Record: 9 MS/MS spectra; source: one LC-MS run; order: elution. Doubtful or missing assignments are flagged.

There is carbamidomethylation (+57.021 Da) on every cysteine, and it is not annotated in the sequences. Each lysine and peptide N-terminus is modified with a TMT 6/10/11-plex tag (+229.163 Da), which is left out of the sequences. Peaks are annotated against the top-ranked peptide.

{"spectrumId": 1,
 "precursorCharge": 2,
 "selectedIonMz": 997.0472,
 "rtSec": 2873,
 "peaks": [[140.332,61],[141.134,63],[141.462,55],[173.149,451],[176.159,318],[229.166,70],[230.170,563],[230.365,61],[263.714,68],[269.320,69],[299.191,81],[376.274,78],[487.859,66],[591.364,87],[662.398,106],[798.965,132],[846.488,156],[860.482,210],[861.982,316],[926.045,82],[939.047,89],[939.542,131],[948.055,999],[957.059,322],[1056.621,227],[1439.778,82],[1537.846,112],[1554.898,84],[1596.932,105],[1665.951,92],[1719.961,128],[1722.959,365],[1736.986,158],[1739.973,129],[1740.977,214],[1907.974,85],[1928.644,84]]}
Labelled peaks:
intact tag: 230.170
y1: 376.274
y3: 591.364
y4: 662.398
y13^2: 798.965
y6: 846.488
p-98^2: 948.055
y8: 1056.621
y13: 1596.932
Possible identities: {"S[Phospho]PVSTRPLPSASQK": "highly likely"}

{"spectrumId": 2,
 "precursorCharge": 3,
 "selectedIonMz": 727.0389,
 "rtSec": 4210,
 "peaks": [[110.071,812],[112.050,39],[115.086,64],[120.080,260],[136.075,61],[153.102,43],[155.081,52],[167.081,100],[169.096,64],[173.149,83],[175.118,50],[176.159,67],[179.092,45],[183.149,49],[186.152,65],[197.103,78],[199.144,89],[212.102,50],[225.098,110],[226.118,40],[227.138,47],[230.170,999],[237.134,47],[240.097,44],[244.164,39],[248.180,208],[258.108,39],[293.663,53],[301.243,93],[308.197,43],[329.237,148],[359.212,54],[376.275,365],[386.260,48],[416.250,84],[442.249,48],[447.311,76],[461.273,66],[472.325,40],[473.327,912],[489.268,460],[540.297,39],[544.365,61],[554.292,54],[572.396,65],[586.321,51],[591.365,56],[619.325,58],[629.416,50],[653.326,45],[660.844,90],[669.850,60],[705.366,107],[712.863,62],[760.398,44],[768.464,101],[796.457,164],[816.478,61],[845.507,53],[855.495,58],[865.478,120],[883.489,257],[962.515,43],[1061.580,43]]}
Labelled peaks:
imm. H: 110.071
imm. F: 120.080
internal SH-28: 197.103
internal SH: 225.098
intact tag: 230.170
a1: 301.243
internal PPL: 308.197
b1: 329.237
y1: 376.275
a2: 461.273
y2: 473.327
b2: 489.268
b8^2: 554.292
y3: 572.396
b3: 586.321
y4: 629.416
b10-98^2: 653.326
a5: 768.464
b5: 796.457
y6-98: 845.507
a6: 855.495
b6-18: 865.478
b6: 883.489
y8-98: 1061.580
Possible identities: {"VCPPLSHSES[Phospho]FGVPK": "highly likely"}

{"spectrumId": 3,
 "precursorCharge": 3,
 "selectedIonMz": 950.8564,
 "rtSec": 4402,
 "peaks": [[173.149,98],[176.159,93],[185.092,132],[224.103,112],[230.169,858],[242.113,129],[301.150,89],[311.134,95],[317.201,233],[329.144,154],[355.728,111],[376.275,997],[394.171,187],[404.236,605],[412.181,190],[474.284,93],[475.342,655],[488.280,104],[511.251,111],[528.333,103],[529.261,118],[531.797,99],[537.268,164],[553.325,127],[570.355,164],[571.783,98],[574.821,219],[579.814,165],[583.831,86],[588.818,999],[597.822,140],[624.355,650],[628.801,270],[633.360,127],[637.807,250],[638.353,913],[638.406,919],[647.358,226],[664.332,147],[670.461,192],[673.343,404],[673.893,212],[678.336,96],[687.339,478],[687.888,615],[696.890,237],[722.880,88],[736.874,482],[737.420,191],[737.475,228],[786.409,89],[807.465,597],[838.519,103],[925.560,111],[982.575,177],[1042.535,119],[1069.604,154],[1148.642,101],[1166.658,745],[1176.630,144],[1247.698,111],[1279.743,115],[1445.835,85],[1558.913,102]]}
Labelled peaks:
internal PS: 185.092
internal PSG-18: 224.103
intact tag: 230.169
internal PSG: 242.113
internal SNV: 301.150
b1: 317.201
internal PSGS: 329.144
y1: 376.275
b6-98^2: 404.236
y2: 475.342
b8-98^2: 488.280
internal PSGSTV: 529.261
b9-98^2: 531.797
b8^2: 537.268
b3-17: 553.325
b3: 570.355
b9-18^2: 571.783
y9-18^2: 574.821
y9^2: 583.831
b10-98^2: 588.818
b10-18^2: 628.801
b10^2: 637.807
b11-98^2: 638.353
y3: 638.406
b11-18^2: 678.336
b11^2: 687.339
b12-98^2: 687.888
b12^2: 736.874
b13-98^2: 737.420
y4: 737.475
b13^2: 786.409
b6-98: 807.465
y5: 838.519
y6: 925.560
y7: 982.575
y8: 1069.604
y9-18: 1148.642
y9: 1166.658
b10-98: 1176.630
y10: 1279.743
Possible identities: {"SPRPAS[Phospho]PASNVVVLPSGSTVYVK": "almost certain"}

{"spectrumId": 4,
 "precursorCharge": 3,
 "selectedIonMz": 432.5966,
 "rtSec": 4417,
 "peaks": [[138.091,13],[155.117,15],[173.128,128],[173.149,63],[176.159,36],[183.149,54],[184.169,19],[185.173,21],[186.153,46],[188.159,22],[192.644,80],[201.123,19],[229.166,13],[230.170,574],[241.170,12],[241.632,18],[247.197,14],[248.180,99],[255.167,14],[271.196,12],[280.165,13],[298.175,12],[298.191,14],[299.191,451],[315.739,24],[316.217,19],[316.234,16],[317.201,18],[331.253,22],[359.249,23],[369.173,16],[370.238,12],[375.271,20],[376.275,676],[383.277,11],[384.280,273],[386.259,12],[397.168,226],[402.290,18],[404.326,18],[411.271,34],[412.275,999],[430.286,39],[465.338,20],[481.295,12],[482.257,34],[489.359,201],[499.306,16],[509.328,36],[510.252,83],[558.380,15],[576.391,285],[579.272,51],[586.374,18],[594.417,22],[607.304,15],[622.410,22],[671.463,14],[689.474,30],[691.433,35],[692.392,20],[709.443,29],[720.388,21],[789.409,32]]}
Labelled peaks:
internal LS-28: 173.128
internal LS: 201.123
intact tag: 230.170
internal PLS-18: 280.165
internal PLS: 298.175
y1-17: 359.249
a1: 369.173
y1: 376.275
b1: 397.168
b2-98: 412.275
a2: 482.257
y2: 489.359
b3-98: 509.328
b2: 510.252
y3-18: 558.380
y3: 576.391
b3: 607.304
b4-98: 622.410
y4-18: 671.463
y4: 689.474
a4: 692.392
b5-98: 709.443
b4: 720.388
b5-18: 789.409
Possible identities: {"S[Phospho]IPLSIK": "highly likely", "S[Phospho]LPLSLK": "less likely"}

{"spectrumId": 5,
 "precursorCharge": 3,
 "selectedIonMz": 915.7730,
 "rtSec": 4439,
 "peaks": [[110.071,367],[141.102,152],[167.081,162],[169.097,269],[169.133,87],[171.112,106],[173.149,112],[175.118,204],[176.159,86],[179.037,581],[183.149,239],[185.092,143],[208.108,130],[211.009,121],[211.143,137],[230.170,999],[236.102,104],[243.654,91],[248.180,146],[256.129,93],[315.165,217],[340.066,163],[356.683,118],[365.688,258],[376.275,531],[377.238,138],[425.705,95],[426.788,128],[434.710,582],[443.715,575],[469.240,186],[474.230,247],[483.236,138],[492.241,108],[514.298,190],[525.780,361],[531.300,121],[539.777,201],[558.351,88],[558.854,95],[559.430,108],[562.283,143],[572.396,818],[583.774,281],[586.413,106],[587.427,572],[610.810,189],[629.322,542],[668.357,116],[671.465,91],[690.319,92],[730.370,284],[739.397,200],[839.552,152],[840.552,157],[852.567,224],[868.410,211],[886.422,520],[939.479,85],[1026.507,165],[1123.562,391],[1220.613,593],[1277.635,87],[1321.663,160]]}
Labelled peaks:
imm. H: 110.071
y1: 175.118
intact tag: 230.170
internal PSA: 256.129
b3^2: 315.165
b4-18^2: 356.683
b4^2: 365.688
b1: 377.238
b6-98^2: 443.715
b7-98^2: 492.241
b2: 514.298
y4: 531.300
y10^2: 562.283
y11^2: 610.810
b3: 629.322
y5: 668.357
b4: 730.370
y6: 739.397
b6-98: 886.422
y8: 939.479
y9: 1026.507
y10: 1123.562
y11: 1220.613
y12: 1321.663
Possible identities: {"FHDTSS[Phospho]PLMVTPPSAEAHWAVR": "more likely than not", "FHDTS[Phospho]SPLMVTPPSAEAHWAVR": "less likely"}

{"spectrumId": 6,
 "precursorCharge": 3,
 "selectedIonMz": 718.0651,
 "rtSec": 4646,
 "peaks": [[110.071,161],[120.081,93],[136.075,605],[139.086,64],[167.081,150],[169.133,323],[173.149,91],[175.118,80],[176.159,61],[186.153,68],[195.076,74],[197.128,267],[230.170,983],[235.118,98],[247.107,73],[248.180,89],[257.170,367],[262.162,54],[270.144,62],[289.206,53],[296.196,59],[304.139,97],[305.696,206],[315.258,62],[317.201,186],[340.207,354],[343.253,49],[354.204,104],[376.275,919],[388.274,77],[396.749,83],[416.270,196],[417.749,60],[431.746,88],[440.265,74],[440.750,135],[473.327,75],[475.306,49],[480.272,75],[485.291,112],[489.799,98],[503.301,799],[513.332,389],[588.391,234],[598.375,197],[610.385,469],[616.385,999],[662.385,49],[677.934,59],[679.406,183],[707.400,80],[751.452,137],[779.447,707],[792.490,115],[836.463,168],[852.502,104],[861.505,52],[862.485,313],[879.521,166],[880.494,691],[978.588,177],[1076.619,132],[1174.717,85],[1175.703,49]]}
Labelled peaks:
imm. H: 110.071
imm. Y: 136.075
internal PV-28: 169.133
internal PV: 197.128
intact tag: 230.170
internal PH: 235.118
y2^2: 257.170
a1: 289.206
internal PVV: 296.196
y3^2: 305.696
b1: 317.201
y4-98^2: 340.207
y1: 376.275
a2: 388.274
y5-98^2: 396.749
b2: 416.270
y6-98^2: 440.265
a3: 475.306
b3-18: 485.291
y7-98^2: 489.799
b3: 503.301
y2: 513.332
a4: 588.391
b4-18: 598.375
y3: 610.385
b4: 616.385
y4-98: 679.406
a5: 751.452
b5: 779.447
y5-98: 792.490
a6: 852.502
b6-18: 862.485
y6-98: 879.521
b6: 880.494
y7-98: 978.588
b8: 1076.619
y9-98: 1174.717
Possible identities: {"SVSIYTPVVSLS[Phospho]PHK": "almost certain"}

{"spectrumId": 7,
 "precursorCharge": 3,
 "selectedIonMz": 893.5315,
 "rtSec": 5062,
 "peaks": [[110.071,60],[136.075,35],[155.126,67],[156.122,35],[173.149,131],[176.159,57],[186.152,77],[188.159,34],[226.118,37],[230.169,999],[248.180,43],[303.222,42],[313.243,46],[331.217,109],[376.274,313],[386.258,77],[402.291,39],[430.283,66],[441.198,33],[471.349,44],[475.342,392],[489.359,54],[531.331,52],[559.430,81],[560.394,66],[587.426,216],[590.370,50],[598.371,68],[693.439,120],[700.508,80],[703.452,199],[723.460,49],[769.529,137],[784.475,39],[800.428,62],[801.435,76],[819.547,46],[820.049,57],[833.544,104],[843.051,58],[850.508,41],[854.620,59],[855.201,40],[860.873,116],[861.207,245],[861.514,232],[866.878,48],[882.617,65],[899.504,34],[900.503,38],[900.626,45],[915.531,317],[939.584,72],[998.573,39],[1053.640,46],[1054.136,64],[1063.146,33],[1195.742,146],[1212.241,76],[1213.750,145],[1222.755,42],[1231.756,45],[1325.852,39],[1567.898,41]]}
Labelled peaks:
intact tag: 230.169
y1: 376.274
internal PDLD: 441.198
internal LK: 471.349
y2: 475.342
a1: 559.430
b1: 587.426
y3: 590.370
b7-98^2: 598.371
y8^2: 693.439
b2: 700.508
y4: 703.452
b3-18: 769.529
b9-98^2: 833.544
p-98^3: 860.873
p-98^3 13C: 861.207
b4-18: 882.617
b4: 900.626
y6: 915.531
b11-98^2: 939.584
b13-98^2: 1053.640
b13-98^2 13C: 1054.136
b7-98: 1195.742
Possible identities: {"KLSLPT[Phospho]DLKPDLDVK": "more likely than not", "KLS[Phospho]LPTDLKPDLDVK": "less likely"}

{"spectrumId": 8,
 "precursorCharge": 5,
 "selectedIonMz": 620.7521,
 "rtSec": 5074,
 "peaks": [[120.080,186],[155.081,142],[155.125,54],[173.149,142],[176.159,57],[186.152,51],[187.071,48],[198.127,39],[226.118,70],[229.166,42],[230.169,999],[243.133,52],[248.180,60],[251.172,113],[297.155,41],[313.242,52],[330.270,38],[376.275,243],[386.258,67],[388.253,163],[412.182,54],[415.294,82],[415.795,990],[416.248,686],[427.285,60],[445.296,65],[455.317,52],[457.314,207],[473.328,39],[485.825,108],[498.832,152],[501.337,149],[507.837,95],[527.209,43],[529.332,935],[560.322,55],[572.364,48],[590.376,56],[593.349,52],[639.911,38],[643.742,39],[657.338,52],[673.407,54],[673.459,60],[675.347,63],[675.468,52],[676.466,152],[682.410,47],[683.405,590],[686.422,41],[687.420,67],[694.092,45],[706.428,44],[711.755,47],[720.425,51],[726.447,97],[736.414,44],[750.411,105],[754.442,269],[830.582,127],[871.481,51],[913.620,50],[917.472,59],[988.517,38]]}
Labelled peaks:
imm. F: 120.080
internal PG: 155.081
internal AD: 187.071
internal PGA: 226.118
intact tag: 230.169
internal LE: 243.133
internal PGAA: 297.155
y1: 376.275
a1: 388.253
internal PGAAD: 412.182
y3^2: 415.795
b1: 416.248
internal SK-18: 427.285
internal SK: 445.296
internal PK: 455.317
y4-98^2: 457.314
a2: 501.337
y5-98^2: 507.837
internal PGAADD: 527.209
b2: 529.332
internal DSK: 560.322
internal DSKL: 673.407
internal DDSK: 675.347
b4: 683.405
internal SKLE: 687.420
a5: 726.447
b10^2: 750.411
b5: 754.442
y3: 830.582
b12^2: 871.481
y4-98: 913.620
Possible identities: {"WIPGAADDSKLEVFTT[Phospho]PKK": "almost certain"}

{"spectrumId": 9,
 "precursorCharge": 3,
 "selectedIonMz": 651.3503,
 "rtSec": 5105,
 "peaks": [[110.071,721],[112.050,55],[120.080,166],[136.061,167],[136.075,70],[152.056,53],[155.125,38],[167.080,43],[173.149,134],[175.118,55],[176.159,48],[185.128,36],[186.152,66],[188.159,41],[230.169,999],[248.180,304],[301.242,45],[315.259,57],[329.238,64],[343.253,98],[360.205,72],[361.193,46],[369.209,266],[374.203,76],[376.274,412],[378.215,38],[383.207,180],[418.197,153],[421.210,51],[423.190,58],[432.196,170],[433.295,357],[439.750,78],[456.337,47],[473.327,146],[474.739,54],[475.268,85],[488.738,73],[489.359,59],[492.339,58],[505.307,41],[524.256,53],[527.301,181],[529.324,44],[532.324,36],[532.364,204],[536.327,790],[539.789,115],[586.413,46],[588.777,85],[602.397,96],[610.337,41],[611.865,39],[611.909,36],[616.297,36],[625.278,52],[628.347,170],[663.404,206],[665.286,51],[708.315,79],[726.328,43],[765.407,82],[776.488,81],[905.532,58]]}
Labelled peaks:
imm. H: 110.071
internal LA: 185.128
intact tag: 230.169
a1: 315.259
b1: 343.253
y1: 376.274
b5-98^2: 383.207
b5-18^2: 423.190
b5^2: 432.196
y2: 433.295
b6-98^2: 439.750
b7-98^2: 475.268
b6^2: 488.738
b7^2: 524.256
b3-98: 527.301
y3: 532.364
y8-18^2: 536.327
b8-98^2: 539.789
b8^2: 588.777
b3: 625.278
b4-98: 628.347
y4: 663.404
b4-18: 708.315
b4: 726.328
b5-98: 765.407
y5: 776.488
y6: 905.532
Possible identities: {"IS[Phospho]DTHLAEIMVGK": "almost certain"}

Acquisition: The sample was obtained from Homo sapiens. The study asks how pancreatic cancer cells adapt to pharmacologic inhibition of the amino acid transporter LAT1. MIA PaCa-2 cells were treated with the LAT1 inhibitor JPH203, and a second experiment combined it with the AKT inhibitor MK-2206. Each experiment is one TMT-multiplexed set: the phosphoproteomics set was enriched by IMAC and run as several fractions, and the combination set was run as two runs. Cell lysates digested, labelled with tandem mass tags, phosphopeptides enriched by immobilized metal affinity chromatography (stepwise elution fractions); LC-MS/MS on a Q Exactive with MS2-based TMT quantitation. The protease used was trypsin. Mass spectrometer used: Q Exactive.